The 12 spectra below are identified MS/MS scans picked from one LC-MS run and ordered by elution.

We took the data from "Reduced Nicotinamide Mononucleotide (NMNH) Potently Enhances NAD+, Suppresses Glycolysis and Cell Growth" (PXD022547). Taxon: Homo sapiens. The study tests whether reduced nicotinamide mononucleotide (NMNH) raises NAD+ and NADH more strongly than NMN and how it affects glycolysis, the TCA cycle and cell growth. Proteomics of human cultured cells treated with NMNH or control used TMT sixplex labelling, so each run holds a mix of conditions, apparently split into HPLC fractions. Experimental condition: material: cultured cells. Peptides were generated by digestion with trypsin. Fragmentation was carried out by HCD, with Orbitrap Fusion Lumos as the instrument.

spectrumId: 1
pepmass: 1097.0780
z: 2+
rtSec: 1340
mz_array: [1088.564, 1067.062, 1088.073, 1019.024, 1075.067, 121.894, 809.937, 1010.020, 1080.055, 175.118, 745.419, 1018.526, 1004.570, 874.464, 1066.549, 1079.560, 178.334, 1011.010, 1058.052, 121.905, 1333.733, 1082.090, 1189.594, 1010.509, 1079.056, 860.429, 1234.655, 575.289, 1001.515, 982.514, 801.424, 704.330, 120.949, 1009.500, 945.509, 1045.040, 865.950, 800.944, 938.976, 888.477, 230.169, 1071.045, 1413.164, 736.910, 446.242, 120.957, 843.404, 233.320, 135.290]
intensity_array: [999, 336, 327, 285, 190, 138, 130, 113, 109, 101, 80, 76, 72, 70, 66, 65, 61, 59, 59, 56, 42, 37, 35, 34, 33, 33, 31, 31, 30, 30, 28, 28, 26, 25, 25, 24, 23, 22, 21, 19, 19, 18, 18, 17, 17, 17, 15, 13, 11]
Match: (+229.16)-SEEERVTETQK(+229.16)NER
Assignment confidence: 99%
Intensity explained: 57%
Fragment ions: 175.12 = y1; 230.17 = cleaved tag; 446.24 = b2; 575.29 = b3; 704.33 = b4; 736.91 = y10-NH3²⁺; 745.42 = y10²⁺; 800.94 = y11-H2O²⁺; 801.42 = y11-NH3²⁺; 809.94 = y11²⁺; 843.40 = b5-NH3; 860.43 = b5; 865.95 = y12-NH3²⁺; 874.46 = y12²⁺; 888.48 = b11²⁺; 938.98 = y13²⁺; 945.51 = b12²⁺; 1001.52 = b13-NH3²⁺; 1004.57 = y6; 1010.02 = b13²⁺; 1088.07 = precursor-H2O²⁺; 1088.56 = precursor-NH3²⁺; 1189.59 = b8; 1234.66 = y8; 1333.73 = y9

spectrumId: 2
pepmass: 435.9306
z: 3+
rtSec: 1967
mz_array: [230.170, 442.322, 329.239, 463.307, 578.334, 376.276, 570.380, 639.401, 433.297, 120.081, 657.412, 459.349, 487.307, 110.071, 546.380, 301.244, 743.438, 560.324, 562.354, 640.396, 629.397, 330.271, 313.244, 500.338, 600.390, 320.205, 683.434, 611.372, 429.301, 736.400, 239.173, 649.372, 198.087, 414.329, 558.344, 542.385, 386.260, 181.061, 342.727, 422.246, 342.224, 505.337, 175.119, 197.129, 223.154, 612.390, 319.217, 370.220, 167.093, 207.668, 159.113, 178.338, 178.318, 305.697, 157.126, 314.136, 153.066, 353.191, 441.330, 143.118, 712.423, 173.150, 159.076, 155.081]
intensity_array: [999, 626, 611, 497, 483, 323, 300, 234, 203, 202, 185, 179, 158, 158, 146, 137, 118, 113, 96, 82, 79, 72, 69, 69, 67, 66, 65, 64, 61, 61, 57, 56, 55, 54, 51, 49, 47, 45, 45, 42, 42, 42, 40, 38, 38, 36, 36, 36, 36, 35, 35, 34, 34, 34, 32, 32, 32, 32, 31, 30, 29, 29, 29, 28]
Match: (+229.16)-VIQSADSK(+229.16)
Assignment confidence: 99%
Intensity explained: 61%
Fragment ions: 159.08 = SA internal; 223.15 = y2-H2O²⁺; 230.17 = cleaved tag; 301.24 = a1; 329.24 = b1; 376.28 = y1; 414.33 = a2; 442.32 = b2; 463.31 = y2; 542.39 = a3; 560.32 = y3-H2O; 570.38 = b3; 578.33 = y3; 639.40 = b4-H2O; 649.37 = y4; 657.41 = b4; 736.40 = y5

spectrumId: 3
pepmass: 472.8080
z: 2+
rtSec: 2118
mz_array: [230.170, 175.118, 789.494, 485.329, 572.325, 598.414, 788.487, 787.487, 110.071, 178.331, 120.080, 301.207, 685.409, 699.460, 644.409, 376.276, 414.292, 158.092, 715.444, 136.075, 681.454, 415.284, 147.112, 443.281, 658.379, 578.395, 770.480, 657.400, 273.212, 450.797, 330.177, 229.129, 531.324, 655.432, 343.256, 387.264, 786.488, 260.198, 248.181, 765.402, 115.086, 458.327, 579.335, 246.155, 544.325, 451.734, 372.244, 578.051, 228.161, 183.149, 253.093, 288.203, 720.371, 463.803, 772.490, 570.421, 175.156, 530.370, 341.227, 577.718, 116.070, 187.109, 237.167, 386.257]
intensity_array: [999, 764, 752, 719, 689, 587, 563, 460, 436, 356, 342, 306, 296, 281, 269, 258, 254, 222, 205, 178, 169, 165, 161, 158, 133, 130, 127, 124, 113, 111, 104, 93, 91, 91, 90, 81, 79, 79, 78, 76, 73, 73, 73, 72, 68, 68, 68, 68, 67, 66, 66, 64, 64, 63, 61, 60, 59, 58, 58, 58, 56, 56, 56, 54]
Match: (+229.16)-ALALTAR
Assignment confidence: 98%
Intensity explained: 41%
Fragment ions: 158.09 = y1-NH3; 175.12 = y1; 229.13 = y2-NH3; 230.17 = cleaved tag; 246.16 = y2; 273.21 = a1; 301.21 = b1; 330.18 = y3-NH3; 414.29 = b2; 463.80 = precursor-H2O²⁺; 485.33 = b3; 531.32 = y5; 570.42 = a4; 598.41 = b4; 644.41 = y6; 681.45 = b5-H2O; 699.46 = b5

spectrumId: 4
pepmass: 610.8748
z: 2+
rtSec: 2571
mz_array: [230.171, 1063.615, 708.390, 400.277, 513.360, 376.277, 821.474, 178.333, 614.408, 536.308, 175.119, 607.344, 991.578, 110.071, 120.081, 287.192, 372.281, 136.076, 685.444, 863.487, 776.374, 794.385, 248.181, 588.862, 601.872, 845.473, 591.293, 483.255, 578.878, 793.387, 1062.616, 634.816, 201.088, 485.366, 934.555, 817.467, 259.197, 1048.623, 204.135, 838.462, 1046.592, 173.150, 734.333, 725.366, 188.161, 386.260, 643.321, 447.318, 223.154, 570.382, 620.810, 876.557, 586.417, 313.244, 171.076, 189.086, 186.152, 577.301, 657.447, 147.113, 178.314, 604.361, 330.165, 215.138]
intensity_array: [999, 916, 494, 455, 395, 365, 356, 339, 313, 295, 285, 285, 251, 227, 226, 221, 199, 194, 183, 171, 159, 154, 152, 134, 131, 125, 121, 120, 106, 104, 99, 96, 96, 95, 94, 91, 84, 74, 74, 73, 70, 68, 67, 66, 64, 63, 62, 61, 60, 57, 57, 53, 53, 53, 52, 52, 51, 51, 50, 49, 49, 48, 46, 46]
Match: (+229.16)-GLLTAC(+57.02)K(+229.16)
Assignment confidence: 99%
Intensity explained: 48%
Fragment ions: 230.17 = cleaved tag; 259.20 = a1; 287.19 = b1; 372.28 = a2; 376.28 = y1; 400.28 = b2; 485.37 = a3; 513.36 = b3; 536.31 = y2; 601.87 = precursor-H2O²⁺; 607.34 = y3; 614.41 = b4; 657.45 = a5; 685.44 = b5; 708.39 = y4; 821.47 = y5; 845.47 = b6; 934.56 = y6

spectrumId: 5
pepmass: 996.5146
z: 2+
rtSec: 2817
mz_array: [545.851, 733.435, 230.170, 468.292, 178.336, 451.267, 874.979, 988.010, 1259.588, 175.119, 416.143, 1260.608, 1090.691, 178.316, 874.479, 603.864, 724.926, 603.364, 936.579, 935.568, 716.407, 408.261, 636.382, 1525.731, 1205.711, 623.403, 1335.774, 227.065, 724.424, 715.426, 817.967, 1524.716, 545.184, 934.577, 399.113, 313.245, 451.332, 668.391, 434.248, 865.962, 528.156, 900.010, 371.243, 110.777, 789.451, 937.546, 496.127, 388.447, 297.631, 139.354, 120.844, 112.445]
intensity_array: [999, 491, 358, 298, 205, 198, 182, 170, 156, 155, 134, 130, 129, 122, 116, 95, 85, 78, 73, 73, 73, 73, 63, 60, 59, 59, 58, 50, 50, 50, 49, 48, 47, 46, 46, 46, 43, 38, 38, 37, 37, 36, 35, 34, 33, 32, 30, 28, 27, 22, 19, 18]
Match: (+42.01)-SDNGELEDK(+229.16)PPAPPVR
Assignment confidence: 99%
Intensity explained: 75%
Fragment ions: 175.12 = y1; 227.07 = b2-H2O; 230.17 = cleaved tag; 371.24 = y3; 399.11 = b4-NH3; 416.14 = b4; 451.27 = y4-NH3; 468.29 = y4; 528.16 = b5-NH3; 545.18 = b5; 545.85 = y8²⁺; 603.36 = y9²⁺; 603.86 = y9²⁺ 13C; 623.40 = K(+229.16)PPA internal; 636.38 = y6; 715.43 = y11-H2O²⁺; 716.41 = y7-NH3; 724.42 = y11²⁺; 724.93 = y11²⁺ 13C; 733.44 = y7; 865.96 = y14-NH3²⁺; 874.48 = y14²⁺; 874.98 = y14²⁺ 13C; 988.01 = precursor-NH3²⁺; 1090.69 = y8; 1205.71 = y9; 1259.59 = b9

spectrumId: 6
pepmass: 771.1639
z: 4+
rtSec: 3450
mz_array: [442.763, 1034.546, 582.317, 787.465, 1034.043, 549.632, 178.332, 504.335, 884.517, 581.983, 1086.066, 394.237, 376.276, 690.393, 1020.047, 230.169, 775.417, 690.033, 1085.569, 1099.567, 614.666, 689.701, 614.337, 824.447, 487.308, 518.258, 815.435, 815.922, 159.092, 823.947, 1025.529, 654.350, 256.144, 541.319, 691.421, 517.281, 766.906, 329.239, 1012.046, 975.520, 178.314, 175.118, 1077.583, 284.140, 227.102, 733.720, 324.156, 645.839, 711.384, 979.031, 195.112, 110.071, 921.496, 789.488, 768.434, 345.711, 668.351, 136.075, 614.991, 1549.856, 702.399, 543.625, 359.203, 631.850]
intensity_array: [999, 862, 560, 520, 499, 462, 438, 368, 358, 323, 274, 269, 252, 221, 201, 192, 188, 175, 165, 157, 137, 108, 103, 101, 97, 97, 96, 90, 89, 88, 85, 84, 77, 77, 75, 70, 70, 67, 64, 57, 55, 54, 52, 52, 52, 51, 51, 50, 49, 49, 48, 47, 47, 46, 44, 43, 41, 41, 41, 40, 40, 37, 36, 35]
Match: (+229.16)-VPDRGGRPNEIEPPPPEMPPWQK(+229.16)
Assignment confidence: 99%
Intensity explained: 77%
Fragment ions: 159.09 = imm(W); 195.11 = PP internal; 227.10 = EP internal; 230.17 = cleaved tag; 256.14 = PW-CO internal; 284.14 = PW internal; 324.16 = EPP internal; 329.24 = b1; 345.71 = y3²⁺; 376.28 = y1; 394.24 = y4²⁺; 442.76 = y5²⁺; 487.31 = y2-NH3; 504.34 = y2; 517.28 = b12³⁺; 518.26 = PPPPE internal; 541.32 = b3; 549.63 = b13³⁺; 581.98 = b14³⁺; 582.32 = b14³⁺ 13C; 614.34 = b15³⁺; 614.67 = b15³⁺ 13C; 645.84 = b10-NH3²⁺; 654.35 = b10²⁺; 689.70 = b17³⁺; 690.03 = b17³⁺ 13C; 766.91 = y11²⁺; 775.42 = b12²⁺; 787.47 = y4; 815.44 = b13-NH3²⁺; 823.95 = b13²⁺; 824.45 = b13²⁺ 13C; 884.52 = y5; 1025.53 = b17-NH3²⁺; 1034.04 = b17²⁺; 1034.55 = b17²⁺ 13C; 1099.57 = b18²⁺

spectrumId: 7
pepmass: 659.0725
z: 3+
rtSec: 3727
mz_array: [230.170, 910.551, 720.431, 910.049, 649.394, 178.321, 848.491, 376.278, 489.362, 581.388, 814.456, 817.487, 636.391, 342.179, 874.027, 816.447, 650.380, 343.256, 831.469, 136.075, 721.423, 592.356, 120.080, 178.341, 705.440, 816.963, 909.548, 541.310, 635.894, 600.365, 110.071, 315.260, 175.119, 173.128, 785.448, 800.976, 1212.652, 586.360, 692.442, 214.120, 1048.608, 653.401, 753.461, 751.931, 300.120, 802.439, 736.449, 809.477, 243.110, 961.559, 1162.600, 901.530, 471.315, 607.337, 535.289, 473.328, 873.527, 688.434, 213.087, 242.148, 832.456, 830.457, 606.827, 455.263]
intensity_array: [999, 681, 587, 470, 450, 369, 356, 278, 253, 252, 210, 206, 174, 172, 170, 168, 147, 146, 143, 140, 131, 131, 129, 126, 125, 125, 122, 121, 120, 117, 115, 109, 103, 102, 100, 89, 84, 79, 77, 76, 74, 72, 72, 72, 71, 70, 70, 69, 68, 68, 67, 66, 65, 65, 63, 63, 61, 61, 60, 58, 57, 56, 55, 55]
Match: (+229.16)-LQEELAK(+229.16)LSEK(+229.16)
Assignment confidence: 90%
Intensity explained: 24%
Fragment ions: 230.17 = cleaved tag; 315.26 = a1; 343.26 = b1; 376.28 = y1; 471.32 = b2; 592.36 = y3; 600.37 = b3; 635.89 = b7²⁺; 636.39 = b7²⁺ 13C; 653.40 = precursor-NH3³⁺; 688.43 = y8²⁺; 692.44 = b8²⁺; 705.44 = y4

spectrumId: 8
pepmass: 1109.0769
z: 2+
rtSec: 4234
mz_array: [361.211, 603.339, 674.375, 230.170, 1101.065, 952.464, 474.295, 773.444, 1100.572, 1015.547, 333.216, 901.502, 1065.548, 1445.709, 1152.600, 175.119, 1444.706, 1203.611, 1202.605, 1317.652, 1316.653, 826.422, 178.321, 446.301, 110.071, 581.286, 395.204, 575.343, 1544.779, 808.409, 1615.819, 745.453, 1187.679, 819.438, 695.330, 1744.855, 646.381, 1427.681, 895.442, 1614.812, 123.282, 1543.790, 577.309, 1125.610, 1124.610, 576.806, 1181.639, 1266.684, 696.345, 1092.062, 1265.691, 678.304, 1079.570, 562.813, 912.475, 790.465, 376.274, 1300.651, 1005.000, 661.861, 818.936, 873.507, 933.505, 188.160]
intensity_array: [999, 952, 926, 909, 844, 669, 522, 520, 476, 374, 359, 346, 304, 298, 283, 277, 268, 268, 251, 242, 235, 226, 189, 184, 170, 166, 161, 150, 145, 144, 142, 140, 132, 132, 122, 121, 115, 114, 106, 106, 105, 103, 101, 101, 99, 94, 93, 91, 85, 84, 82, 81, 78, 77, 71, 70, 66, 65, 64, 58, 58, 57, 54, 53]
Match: (+229.16)-MIEAVQNHIGSLNWGYR
Assignment confidence: 99%
Intensity explained: 87%
Fragment ions: 110.07 = imm(H); 175.12 = y1; 230.17 = cleaved tag; 333.22 = a1; 361.21 = b1; 395.20 = y3; 446.30 = a2; 474.30 = b2; 575.34 = a3; 576.81 = b8²⁺; 577.31 = b8²⁺ 13C; 581.29 = y4; 603.34 = b3; 646.38 = a4; 661.86 = b10²⁺; 674.38 = b4; 678.30 = y5-NH3; 695.33 = y5; 745.45 = a5; 773.44 = b5; 808.41 = y6; 818.94 = b13²⁺; 873.51 = a6; 895.44 = y7; 901.50 = b6; 952.46 = y8; 1015.55 = b7; 1065.55 = y9; 1100.57 = precursor-NH3²⁺; 1101.07 = precursor-NH3²⁺ 13C; 1124.61 = a8; 1125.61 = a8 13C; 1152.60 = b8; 1202.61 = y10; 1203.61 = y10 13C; 1265.69 = b9; 1266.68 = b9 13C; 1316.65 = y11; 1317.65 = y11 13C; 1427.68 = y12-NH3; 1444.71 = y12; 1445.71 = y12 13C; 1543.79 = y13; 1614.81 = y14; 1615.82 = y14 13C

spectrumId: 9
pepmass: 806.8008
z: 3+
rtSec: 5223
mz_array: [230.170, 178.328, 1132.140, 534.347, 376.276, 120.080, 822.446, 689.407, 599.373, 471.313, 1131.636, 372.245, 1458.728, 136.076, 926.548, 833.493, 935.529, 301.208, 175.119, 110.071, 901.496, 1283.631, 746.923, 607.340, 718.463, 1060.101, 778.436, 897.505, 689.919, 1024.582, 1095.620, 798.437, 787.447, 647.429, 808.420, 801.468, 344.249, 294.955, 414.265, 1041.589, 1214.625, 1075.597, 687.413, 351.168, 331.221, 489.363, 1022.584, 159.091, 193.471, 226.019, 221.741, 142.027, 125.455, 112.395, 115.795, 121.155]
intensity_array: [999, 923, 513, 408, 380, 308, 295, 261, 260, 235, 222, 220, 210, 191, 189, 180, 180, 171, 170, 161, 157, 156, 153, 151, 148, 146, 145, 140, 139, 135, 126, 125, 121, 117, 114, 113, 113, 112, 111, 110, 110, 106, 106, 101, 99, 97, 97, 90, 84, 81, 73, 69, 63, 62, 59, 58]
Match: (+229.16)-AAVQVLDDIEK(+229.16)C(+57.02)LEK(+229.16)
Assignment confidence: 99%
Intensity explained: 32%
Fragment ions: 230.17 = cleaved tag; 301.21 = b1; 344.25 = a2; 372.25 = b2; 376.28 = y1; 471.31 = b3; 599.37 = b4; 689.41 = y7²⁺; 746.92 = y8²⁺; 778.44 = y4; 901.50 = y11-H2O²⁺; 926.55 = b7; 1041.59 = b8

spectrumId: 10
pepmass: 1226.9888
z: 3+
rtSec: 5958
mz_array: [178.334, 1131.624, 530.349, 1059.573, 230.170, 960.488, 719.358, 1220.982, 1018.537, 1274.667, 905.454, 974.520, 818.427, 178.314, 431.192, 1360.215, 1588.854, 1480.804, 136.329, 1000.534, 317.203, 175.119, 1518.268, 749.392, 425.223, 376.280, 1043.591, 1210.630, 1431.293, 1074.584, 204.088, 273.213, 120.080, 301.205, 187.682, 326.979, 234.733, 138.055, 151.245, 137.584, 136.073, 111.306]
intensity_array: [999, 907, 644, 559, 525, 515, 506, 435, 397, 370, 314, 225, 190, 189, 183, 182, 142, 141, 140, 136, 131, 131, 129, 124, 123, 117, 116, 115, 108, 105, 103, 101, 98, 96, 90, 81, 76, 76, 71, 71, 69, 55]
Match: (+229.16)-SWTDVSLLPAFDAVGQLSSGTK(+229.16)PNPQVYSR
Assignment confidence: 90%
Intensity explained: 65%
Fragment ions: 120.08 = imm(F); 136.07 = imm(Y); 175.12 = y1; 230.17 = cleaved tag; 317.20 = b1; 431.19 = PAFD internal; 719.36 = b4; 749.39 = y6; 818.43 = b5; 905.45 = b6; 960.49 = y8; 974.52 = y16²⁺; 1000.53 = b7-H2O; 1018.54 = b7; 1059.57 = y18²⁺; 1131.62 = b8; 1220.98 = precursor-H2O³⁺; 1274.67 = y22²⁺; 1360.22 = b22²⁺; 1431.29 = y25²⁺; 1480.80 = y26²⁺; 1588.85 = y28²⁺

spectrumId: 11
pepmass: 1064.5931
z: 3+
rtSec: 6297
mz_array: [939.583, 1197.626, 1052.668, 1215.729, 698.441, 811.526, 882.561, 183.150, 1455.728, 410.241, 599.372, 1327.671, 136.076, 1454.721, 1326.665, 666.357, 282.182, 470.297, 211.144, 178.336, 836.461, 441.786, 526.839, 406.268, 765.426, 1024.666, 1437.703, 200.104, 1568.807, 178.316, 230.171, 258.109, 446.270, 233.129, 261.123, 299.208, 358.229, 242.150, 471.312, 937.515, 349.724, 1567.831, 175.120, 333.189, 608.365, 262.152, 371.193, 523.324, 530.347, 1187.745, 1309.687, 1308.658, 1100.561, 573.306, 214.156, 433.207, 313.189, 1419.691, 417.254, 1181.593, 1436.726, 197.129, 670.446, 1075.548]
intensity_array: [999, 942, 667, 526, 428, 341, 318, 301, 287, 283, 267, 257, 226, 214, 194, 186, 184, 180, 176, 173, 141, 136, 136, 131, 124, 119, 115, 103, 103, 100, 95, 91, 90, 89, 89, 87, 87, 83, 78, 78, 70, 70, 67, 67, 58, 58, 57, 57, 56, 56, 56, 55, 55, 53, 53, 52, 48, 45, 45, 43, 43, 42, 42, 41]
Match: (+229.16)-QLQVLAGIYPIAQIQEPYTAVGYLASR
Assignment confidence: 99%
Intensity explained: 85%
Fragment ions: 136.08 = imm(Y); 175.12 = y1; 183.15 = PI-CO internal; 200.10 = AQ internal; 211.14 = PI internal; 214.16 = LQ-CO internal; 230.17 = cleaved tag; 233.13 = YP-CO internal; 242.15 = LQ internal; 258.11 = QE internal; 261.12 = YP internal; 262.15 = y2; 282.18 = PIA internal; 313.19 = IAQ internal; 333.19 = y3; 358.23 = b1; 371.19 = IQE internal; 410.24 = PIAQ internal; 433.21 = PYTA internal; 446.27 = y4; 471.31 = b2; 523.32 = PIAQI internal; 599.37 = b3; 666.36 = y6; 670.45 = a4; 698.44 = b4; 765.43 = y7; 811.53 = b5; 836.46 = y8; 882.56 = b6; 937.52 = y9; 939.58 = b7; 1024.67 = a8; 1052.67 = b8; 1100.56 = y10; 1197.63 = y11; 1215.73 = b9; 1308.66 = y12-H2O; 1326.67 = y12; 1327.67 = y12 13C; 1436.73 = y13-H2O; 1437.70 = y13-NH3; 1454.72 = y13; 1455.73 = y13 13C; 1567.83 = y14

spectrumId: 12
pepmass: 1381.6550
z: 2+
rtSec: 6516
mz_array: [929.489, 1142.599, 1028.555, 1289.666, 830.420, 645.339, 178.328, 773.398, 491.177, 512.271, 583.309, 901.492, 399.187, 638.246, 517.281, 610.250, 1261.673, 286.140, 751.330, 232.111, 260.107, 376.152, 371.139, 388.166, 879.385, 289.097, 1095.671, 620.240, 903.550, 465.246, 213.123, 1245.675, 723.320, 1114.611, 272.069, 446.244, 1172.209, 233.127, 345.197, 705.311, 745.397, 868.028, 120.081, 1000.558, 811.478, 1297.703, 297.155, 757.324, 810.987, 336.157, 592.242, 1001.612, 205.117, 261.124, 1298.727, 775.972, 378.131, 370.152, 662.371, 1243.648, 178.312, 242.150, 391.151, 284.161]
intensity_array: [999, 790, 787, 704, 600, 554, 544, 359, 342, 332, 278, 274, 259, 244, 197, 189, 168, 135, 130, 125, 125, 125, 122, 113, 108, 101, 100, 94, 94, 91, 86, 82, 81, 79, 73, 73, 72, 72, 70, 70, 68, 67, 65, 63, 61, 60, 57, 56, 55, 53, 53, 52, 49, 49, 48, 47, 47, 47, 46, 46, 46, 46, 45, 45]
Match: (+229.16)-DTAQQGVVNFPYDDFIQC(+57.02)VMSV
Assignment confidence: 99%
Intensity explained: 68%
Fragment ions: 120.08 = imm(F); 205.12 = y2; 232.11 = C(+57.02)V-CO internal; 233.13 = PY-CO internal; 242.15 = IQ internal; 260.11 = C(+57.02)V internal; 261.12 = PY internal; 289.10 = QC(+57.02) internal; 336.16 = y3; 345.20 = b1; 376.15 = PYD internal; 378.13 = DDF internal; 388.17 = QC(+57.02)V internal; 446.24 = b2; 491.18 = PYDD internal; 517.28 = b3; 638.25 = PYDDF internal; 645.34 = b4; 705.31 = y6-H2O; 723.32 = y6; 751.33 = PYDDFI internal; 773.40 = b5; 830.42 = b6; 901.49 = a7; 929.49 = b7; 1000.56 = a8; 1028.56 = b8; 1114.61 = a9; 1142.60 = b9; 1261.67 = a10; 1289.67 = b10